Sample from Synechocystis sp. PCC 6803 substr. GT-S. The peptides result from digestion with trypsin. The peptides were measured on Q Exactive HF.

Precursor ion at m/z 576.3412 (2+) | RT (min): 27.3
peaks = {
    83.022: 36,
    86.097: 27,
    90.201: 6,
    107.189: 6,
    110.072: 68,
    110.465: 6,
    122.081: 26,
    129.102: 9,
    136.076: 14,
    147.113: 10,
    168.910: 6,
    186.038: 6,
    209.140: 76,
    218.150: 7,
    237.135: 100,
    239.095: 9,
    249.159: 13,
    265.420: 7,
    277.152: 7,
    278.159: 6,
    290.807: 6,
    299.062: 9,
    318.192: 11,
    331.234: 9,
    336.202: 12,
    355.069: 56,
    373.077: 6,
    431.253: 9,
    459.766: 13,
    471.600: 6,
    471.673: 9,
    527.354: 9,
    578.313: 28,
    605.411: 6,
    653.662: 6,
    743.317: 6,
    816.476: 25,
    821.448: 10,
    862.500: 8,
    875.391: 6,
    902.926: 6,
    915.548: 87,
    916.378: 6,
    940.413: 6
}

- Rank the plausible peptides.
  HVVSTTPVLAK, probability 99%

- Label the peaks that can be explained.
  86.097 [immonium L/I], 110.072 [immonium H], 129.102 [y1-H2O], 147.113 [y1], 209.140 [a2], 218.150 [y2], 237.135 [b2], 318.192 [b3-H2O], 331.234 [y3], 336.202 [b3], 527.354 [y5], 816.476 [y8], 821.448 [b8], 915.548 [y9]